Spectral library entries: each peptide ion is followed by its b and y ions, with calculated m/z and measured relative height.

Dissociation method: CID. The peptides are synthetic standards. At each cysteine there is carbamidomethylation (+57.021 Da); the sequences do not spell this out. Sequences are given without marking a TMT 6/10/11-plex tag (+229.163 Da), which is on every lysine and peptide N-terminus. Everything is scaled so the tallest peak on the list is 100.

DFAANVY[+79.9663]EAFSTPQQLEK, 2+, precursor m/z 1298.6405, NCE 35
- 376.2757 | 6 <y1>
- 492.2656 | 8 <b2>
- 505.3183 | 7 <y2>
- 563.3027 | 14 <b3>
- 618.4024 | 9 <y3>
- 634.3398 | 14 <b4>
- 689.3824 | 1 <y10^2>
- 746.4610 | 7 <y4>
- 748.3827 | 29 <b5>
- 847.4511 | 26 <b6>
- 874.5195 | 2 <y5>
- 875.4185 | 2 <y12^2>
- 971.5723 | 100 <y6>
- 981.9742 | 6 <y14^2>
- 1017.4927 | 3 <y15^2>
- 1053.0114 | 3 <y16^2>
- 1072.6200 | 28 <y7>
- 1090.4808 | 14 <b7>
- 1126.5455 | 6 <y17^2>
- 1159.6520 | 42 <y8>
- 1219.5234 | 42 <b8>
- 1306.7205 | 12 <y9>
- 1377.7576 | 20 <y10>
- 1437.6289 | 37 <b10>
- 1506.8002 | 26 <y11>
- 1524.6609 | 4 <b11>
- 1625.7086 | 4 <b12>
- 1722.7614 | 2 <b13>
- 1749.8298 | 15 <y12>
- 1848.8982 | 7 <y13>
- 1850.8199 | 4 <b14>
- 1962.9412 | 7 <y14>
- 1978.8785 | 3 <b15>

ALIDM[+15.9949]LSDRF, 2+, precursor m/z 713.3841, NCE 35
- 322.1874 | 22 <y2>
- 414.2914 | 11 <b2>
- 630.8446 | 22 <b9^2>
- 642.4024 | 100 <b4>
- 784.3658 | 56 <y6>
- 1104.5808 | 22 <b8>

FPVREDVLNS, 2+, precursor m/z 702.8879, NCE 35
- 377.2386 | 24 <b1>
- 416.7116 | 2 <y7^2>
- 429.7554 | 3 <b5^2>
- 487.2689 | 52 <b6^2>
- 536.8030 | 11 <b7^2>
- 573.3598 | 8 <b3>
- 593.3451 | 12 <b8^2>
- 650.3666 | 100 <b9^2>
- 676.3148 | 2 <y6>
- 729.4609 | 1 <b4>
- 832.4159 | 2 <y7>
- 931.4843 | 1 <y8>
- 973.5305 | 4 <b6>
- 1028.5371 | 45 <y9>
- 1072.5989 | 5 <b7>
- 1185.6830 | 6 <b8>

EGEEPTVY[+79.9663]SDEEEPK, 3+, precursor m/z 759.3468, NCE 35
- 237.1679 | 1 <y2^2>
- 301.6892 | 1 <y3^2>
- 359.2128 | 2 <b1>
- 366.2105 | 1 <y4^2>
- 376.2757 | 12 <y1>
- 430.7318 | 1 <y5^2>
- 473.3285 | 100 <y2>
- 488.2452 | 5 <y6^2>
- 531.7613 | 1 <y7^2>
- 545.2769 | 4 <b3>
- 602.3711 | 17 <y3>
- 653.2761 | 5 <y8^2>
- 674.3195 | 25 <b4>
- 702.8103 | 11 <y9^2>
- 731.4137 | 22 <y4>
- 771.3722 | 1 <b5>
- 801.8605 | 3 <y11^2>
- 860.4563 | 3 <y5>
- 872.4199 | 6 <b6>
- 930.9031 | 2 <y13^2>
- 959.4138 | 1 <y14^2>
- 971.4883 | 40 <b7>
- 975.4832 | 4 <y6>
- 1062.5153 | 2 <y7>
- 1214.5179 | 16 <b8>
- 1301.5500 | 4 <b9>
- 1416.5769 | 4 <b10>
- 1545.6195 | 3 <b11>

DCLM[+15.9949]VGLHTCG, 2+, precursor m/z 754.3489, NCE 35
- 337.1176 | 7 <y3>
- 345.1971 | 32 <b1>
- 474.1765 | 25 <y4>
- 502.2386 | 7 <y9^2>
- 505.2278 | 20 <b2>
- 582.2540 | 11 <y10^2>
- 586.2937 | 64 <b8^2>
- 587.2606 | 9 <y5>
- 618.3119 | 14 <b3>
- 636.8176 | 80 <b9^2>
- 644.2820 | 18 <y6>
- 716.8329 | 100 <b10^2>
- 743.3505 | 7 <y7>
- 765.3473 | 11 <b4>
- 864.4156 | 18 <b5>
- 890.3859 | 7 <y8>
- 921.4371 | 20 <b6>
- 1003.4700 | 2 <y9>
- 1034.5212 | 61 <b7>
- 1163.5006 | 14 <y10>
- 1171.5801 | 11 <b8>

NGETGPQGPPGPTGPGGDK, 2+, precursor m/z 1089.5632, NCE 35
- 344.2131 | 5 <b1>
- 376.2757 | 47 <y1>
- 401.2346 | 4 <b2>
- 491.3027 | 5 <y2>
- 507.7745 | 1 <y9^2>
- 530.2772 | 33 <b3>
- 548.3242 | 8 <y3>
- 556.3009 | 1 <y10^2>
- 604.8273 | 7 <y11^2>
- 605.3456 | 9 <y4>
- 631.3249 | 18 <b4>
- 633.3380 | 3 <y12^2>
- 688.3463 | 32 <b5>
- 702.3984 | 31 <y5>
- 745.8937 | 3 <y14^2>
- 759.4199 | 41 <y6>
- 774.4044 | 5 <y15^2>
- 785.3991 | 4 <b6>
- 824.9282 | 2 <y16^2>
- 860.4675 | 5 <y7>
- 913.4577 | 72 <b7>
- 917.9603 | 7 <y18^2>
- 957.5203 | 42 <y8>
- 970.4791 | 100 <b8>
- 1014.5417 | 26 <y9>
- 1067.5319 | 27 <b9>
- 1111.5945 | 34 <y10>
- 1164.5847 | 6 <b10>
- 1208.6472 | 85 <y11>
- 1221.6061 | 29 <b11>
- 1265.6687 | 65 <y12>
- 1318.6589 | 3 <b12>
- 1419.7065 | 17 <b13>
- 1476.7280 | 17 <b14>
- 1490.7800 | 20 <y14>
- 1547.8015 | 20 <y15>
- 1630.8022 | 8 <b16>
- 1648.8492 | 20 <y16>
- 1687.8237 | 4 <b17>
- 1777.8918 | 2 <y17>
- 1802.8507 | 46 <b18>
- 1834.9133 | 5 <y18>

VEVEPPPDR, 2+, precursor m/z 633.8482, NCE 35
- 329.2386 | 6 <b1>
- 387.1987 | 2 <y3>
- 458.2812 | 15 <b2>
- 484.2514 | 2 <y4>
- 557.3496 | 13 <b3>
- 581.3042 | 93 <y5>
- 686.3922 | 100 <b4>
- 710.3468 | 2 <y6>
- 783.4450 | 4 <b5>
- 809.4152 | 6 <y7>
- 938.4578 | 7 <y8>
- 1092.5775 | 10 <b8>

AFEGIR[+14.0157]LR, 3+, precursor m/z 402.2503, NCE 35
- 175.1190 | 9 <y1>
- 229.6635 | 3 <y3^2>
- 288.2030 | 7 <y2>
- 301.2073 | 5 <b1>
- 314.7163 | 100 <y5^2>
- 379.2376 | 1 <y6^2>
- 448.2757 | 14 <b2>
- 452.7718 | 4 <y7^2>
- 458.3198 | 1 <y3>
- 459.2740 | 19 <b6^2>
- 515.8160 | 11 <b7^2>
- 577.3184 | 34 <b3>
- 634.3398 | 13 <b4>
- 747.4238 | 3 <b5>